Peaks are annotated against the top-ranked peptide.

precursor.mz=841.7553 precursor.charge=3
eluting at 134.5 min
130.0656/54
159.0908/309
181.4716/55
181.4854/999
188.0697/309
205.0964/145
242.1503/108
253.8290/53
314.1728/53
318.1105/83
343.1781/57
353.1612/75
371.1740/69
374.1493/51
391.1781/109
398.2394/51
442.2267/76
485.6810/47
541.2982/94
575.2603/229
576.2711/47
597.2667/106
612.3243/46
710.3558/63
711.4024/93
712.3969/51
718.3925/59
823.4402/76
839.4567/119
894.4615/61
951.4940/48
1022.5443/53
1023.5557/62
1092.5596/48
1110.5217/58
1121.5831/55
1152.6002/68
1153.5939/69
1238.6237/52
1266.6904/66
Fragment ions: y1 at 205.0964, y2 at 391.1781, y4 at 575.2603, b3 at 314.1728, b4 at 442.2267, b5 at 541.2982, b7 at 711.4024, b8 at 839.4567, b11 at 1121.5831, int(IQVG) at 398.2394, Imm-W at 159.0908
Assignment: AEIQVGLQPGQGEQLLASEPSWW, 0.90
Modifications: none; Calculated mass: 2522.2442 Da; Precursor mass error: -0.0 ppm; Share of listed intensity explained: 31%; Cleavages seen: 9 of 22; Taxon: Homo sapiens; Measured neutral mass: 2522.244 Da; Cleavage: one end was not made by the enzyme

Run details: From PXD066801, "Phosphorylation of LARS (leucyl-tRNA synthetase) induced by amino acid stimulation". Species: Homo sapiens. Conditions of this sample: strain: HEK293T; material: cells; genotype: overexpression of FLAG-tagged LARS; extract: anti-FLAG affinity purification, in-gel digest of LARS band. Digestion enzyme: trypsin. The instrument was Orbitrap Eclipse.